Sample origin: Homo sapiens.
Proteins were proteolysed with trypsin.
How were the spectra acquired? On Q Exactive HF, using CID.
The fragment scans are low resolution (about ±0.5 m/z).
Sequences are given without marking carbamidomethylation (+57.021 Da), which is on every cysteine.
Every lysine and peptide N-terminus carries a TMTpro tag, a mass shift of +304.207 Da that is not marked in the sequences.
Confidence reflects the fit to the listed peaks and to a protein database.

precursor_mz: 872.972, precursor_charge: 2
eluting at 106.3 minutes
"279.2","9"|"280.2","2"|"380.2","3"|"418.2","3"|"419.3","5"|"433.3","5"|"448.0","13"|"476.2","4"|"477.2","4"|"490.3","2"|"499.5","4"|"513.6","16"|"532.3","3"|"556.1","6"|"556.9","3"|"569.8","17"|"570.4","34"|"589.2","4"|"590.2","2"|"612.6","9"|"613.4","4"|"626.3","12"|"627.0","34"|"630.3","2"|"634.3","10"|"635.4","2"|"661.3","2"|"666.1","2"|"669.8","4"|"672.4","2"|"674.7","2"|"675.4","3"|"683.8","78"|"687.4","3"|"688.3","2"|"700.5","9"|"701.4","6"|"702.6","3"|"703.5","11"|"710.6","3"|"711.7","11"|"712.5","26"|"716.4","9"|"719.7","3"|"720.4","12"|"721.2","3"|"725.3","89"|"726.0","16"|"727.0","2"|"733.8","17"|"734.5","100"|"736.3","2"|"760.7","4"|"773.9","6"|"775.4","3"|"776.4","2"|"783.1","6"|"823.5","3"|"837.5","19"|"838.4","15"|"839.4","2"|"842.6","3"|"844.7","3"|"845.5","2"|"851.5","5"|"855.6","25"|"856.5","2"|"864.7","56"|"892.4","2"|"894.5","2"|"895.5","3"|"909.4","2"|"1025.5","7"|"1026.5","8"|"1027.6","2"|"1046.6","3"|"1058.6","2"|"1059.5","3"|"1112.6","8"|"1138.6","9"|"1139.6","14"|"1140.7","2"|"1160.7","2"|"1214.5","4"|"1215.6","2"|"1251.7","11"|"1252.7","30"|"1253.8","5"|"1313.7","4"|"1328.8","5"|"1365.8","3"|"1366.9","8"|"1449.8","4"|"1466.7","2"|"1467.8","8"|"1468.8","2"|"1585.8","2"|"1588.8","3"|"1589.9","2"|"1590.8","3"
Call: QGPLHGMLINTPY, confident, 99%
Modified residues: only the fixed ones
Molecular formula: C73[13C]7H126N18[15N]2O21S
Theoretical neutral mass: 1743.9303 Da
Cleavages seen: 10 of 12
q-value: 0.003
Organism: Homo sapiens
Order taken from the database: P3-L4, P12-Y13
Matched peaks: 279.2 y2 | 380.2 y3 | 433.3 b1 | 448.0 b6++ | 476.2 y4-H2O | 477.2 y4-NH3 | 490.3 b2 | 513.6 b7++ | 569.8 b8++ | 570.4 b3-NH3 | 589.2 y5-H2O | 626.3 b9++ | 683.8 b10++ | 700.5 b4 | 720.4 y6 | 721.2 y6 iso1 | 733.8 b11++ | 837.5 b5 | 851.5 y7 | 894.5 b6 | 1025.5 b7 | 1138.6 b8 | 1251.7 b9 | 1365.8 b10 | 1449.8 b11-NH3 | 1466.7 b11